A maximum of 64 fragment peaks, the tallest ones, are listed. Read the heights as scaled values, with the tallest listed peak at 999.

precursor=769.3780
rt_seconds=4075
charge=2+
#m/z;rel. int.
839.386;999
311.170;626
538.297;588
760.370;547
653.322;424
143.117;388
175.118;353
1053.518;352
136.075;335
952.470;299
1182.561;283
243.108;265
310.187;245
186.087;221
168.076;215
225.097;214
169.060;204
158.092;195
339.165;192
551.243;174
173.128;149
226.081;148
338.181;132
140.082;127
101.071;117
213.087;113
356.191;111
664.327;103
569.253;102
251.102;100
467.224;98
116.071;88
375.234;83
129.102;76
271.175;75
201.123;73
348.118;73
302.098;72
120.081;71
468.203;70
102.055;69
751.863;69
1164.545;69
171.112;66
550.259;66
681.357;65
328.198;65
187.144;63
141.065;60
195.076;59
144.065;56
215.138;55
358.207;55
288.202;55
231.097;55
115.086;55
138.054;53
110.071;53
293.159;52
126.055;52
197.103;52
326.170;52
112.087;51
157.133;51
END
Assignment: QGGIETIAN(+0.98)DYSLR
Chance of being right: 0.98
Also possible: none found
PTMs: deamidation on N9; Monoisotopic mass: 1536.7420 Da; Precursor mass error: -0.4 ppm; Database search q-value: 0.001; Protein's organism: Brugia malayi
Ions assigned: 101.071 a1; 102.055 imm E; 112.087 imm R-NH3; 136.075 imm Y; 143.117 internal GI-CO; 158.092 a2; 168.076 b2-H2O; 169.060 b2-NH3; 171.112 internal GI; 173.128 internal SL-CO; 175.118 y1; 186.087 b2; 187.144 internal TI-CO; 201.123 internal SL; 213.087 internal ET-H2O; 215.138 internal TI; 225.097 b3-H2O; 226.081 b3-NH3; 231.097 internal ET; 243.108 b3; 251.102 internal YS; 271.175 y2-NH3; 288.202 y2; 302.098 internal AN(+0.98)D; 328.198 a4; 338.181 b4-H2O; 339.165 b4-NH3; 356.191 b4; 358.207 y3-NH3; 375.234 y3; 467.224 b5-H2O; 468.203 b5-NH3; 538.297 y4; 569.253 b6-NH3; 653.322 y5; 681.357 b7-H2O; 760.370 precursor-H2O²⁺; 839.386 y7; 952.470 y8; 1053.518 y9; 1164.545 y10-H2O; 1182.561 y10

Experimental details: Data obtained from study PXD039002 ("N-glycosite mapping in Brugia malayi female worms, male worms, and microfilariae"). The sample was obtained from Brugia malayi. The sample was digested using trypsin. The instrument in this experiment was Q Exactive; ions were fragmented by HCD.